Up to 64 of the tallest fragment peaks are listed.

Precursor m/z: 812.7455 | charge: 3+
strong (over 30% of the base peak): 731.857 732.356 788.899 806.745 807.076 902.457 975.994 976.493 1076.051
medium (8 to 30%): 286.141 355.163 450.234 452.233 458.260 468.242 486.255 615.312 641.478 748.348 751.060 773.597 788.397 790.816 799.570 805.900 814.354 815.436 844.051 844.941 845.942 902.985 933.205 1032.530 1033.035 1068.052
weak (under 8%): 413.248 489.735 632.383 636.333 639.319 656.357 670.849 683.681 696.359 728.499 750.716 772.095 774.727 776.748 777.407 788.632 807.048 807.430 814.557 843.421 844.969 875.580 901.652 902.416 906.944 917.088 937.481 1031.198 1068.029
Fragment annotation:
286.14	b3
355.16	b4-H2O
458.26	a5
468.24	b5-H2O
486.26	b5
615.31	b6-H2O
731.86	y11++
732.36	y11++ iso1
748.35	b7
788.40	y12++
806.75	prec-H2O+++
807.08	prec-NH3+++
843.42	b8-H2O
844.94	y13++
902.46	y14++
975.99	y15++
976.49	b17++
1032.53	y16++
1033.04	y16++ iso1
1076.05	y17++
Putative IDs:
- EGVSLFDLLPEEESLRHYFR, very likely
Mods: none; Theoretical neutral mass: 2435.2121 Da; Intensity explained: 65%; Bond coverage: 8 of 19; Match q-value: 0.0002; From protein: Carbonic anhydrase 4 (CA4, Q95323); Protein positions: 200-219; Protein's organism: Bos taurus; Stretches of unproven order: E1-V3, P10-H17, Y18-R20

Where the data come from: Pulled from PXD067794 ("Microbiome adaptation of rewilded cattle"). Sample species: Bos taurus. Experimental condition: material: feces; setting: rewilded free-ranging herd, forest and coastal foraging; extract: microbial cell protein, in-gel tryptic digest. Protease for the digest: trypsin. Mass spectrometer used: timsTOF Pro.